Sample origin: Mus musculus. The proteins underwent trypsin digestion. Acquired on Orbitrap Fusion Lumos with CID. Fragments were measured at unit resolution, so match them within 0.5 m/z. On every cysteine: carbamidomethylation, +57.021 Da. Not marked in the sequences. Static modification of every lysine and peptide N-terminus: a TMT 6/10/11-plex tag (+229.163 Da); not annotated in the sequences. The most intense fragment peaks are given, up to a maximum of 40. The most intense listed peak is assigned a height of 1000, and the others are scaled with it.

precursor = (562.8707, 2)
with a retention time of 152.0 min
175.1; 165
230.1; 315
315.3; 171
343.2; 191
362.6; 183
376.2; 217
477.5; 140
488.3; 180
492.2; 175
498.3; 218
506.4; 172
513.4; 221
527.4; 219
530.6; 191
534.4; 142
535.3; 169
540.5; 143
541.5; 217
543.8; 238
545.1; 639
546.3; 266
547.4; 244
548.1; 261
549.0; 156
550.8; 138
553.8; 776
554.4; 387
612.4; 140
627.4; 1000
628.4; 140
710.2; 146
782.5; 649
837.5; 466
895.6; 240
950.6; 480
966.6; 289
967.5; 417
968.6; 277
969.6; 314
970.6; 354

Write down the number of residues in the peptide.
Residues: 8.

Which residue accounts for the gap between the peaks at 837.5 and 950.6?
A gap of 113.1 fits leucine or isoleucine (L/I), residue mass 113.1.

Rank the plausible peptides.
LGINPLLR
Reliability: 98%
Also possible: none

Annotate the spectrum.
175.1 = y1+ | 315.3 = a1+ | 343.2 = b1+ | 498.3 = y4+ | 513.4 = b3+ | 553.8 = p-H2O++ | 612.4 = y5+ | 627.4 = b4+ | 628.4 = b4+ iso1 | 782.5 = y7+ | 837.5 = b6+ | 950.6 = b7+

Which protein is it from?
Cyclic nucleotide-gated channel beta-1 (Cngb1, E1AZ71), residues 831 to 838.

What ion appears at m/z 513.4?
Assignment for m/z 513.4: b3+, i.e. the first 3 residues (LGI), charge 1+.